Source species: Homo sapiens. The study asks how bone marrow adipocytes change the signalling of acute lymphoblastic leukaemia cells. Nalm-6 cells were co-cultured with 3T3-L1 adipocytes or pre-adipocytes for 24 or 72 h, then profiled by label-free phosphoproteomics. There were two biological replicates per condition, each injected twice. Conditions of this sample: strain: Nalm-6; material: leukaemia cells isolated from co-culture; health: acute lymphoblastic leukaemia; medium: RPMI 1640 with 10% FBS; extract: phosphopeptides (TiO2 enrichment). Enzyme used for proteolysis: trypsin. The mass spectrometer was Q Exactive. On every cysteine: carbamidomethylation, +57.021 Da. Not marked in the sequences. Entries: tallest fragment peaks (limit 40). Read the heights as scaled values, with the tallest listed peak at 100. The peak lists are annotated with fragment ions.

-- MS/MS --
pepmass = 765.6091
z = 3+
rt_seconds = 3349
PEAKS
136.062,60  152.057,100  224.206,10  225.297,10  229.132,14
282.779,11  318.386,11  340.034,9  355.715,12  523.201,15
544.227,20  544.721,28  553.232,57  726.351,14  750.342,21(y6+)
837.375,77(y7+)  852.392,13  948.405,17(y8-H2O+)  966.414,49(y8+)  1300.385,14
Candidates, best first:
#1 LDHGEES[Phospho]NES[Phospho]AESSSNWEK - 60%
Neutral mass: 2293.805 Da